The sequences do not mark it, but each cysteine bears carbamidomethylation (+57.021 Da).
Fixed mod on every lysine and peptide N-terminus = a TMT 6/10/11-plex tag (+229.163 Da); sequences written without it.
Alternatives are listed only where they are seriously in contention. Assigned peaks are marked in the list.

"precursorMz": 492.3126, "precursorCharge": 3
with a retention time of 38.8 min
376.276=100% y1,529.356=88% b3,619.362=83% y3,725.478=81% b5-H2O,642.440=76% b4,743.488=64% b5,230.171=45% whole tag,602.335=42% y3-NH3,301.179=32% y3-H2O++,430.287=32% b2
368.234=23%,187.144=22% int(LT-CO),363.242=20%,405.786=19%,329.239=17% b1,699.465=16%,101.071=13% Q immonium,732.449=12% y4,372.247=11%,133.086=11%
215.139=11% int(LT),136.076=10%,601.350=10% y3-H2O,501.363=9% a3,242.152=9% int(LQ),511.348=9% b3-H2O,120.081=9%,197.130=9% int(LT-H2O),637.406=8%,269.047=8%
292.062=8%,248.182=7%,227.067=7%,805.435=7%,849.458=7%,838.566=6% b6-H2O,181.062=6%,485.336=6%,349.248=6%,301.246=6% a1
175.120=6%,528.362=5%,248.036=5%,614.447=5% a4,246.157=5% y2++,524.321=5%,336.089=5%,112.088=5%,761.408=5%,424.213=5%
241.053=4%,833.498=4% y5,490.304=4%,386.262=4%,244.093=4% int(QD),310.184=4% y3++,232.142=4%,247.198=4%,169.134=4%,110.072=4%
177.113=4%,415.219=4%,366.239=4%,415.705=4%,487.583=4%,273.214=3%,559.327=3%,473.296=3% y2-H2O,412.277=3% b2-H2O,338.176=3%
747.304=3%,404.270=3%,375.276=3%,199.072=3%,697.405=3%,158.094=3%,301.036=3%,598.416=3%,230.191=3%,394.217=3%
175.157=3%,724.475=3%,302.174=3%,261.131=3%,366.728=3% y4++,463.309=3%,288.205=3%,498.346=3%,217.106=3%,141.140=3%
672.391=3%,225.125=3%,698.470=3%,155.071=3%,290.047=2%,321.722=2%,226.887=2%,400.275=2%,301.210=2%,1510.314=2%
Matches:
1) VTVLTLQDK [99%]
PTMs: only the fixed ones | Elemental formula: C61[13C]8H121N13[15N]2O19 | Monoisotopic mass: 1473.9172 Da | Backbone bonds with an ion: 8 of 8 | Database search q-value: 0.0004 | Protein: SUMO-activating enzyme subunit 2 (Uba2, Q9Z1F9) | Position in protein: 457-465 | Protein's organism: Mus musculus

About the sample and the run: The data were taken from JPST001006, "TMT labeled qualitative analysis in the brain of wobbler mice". The sample material stems from Mus musculus. Digestion enzyme: trypsin. Instrument = Q Exactive.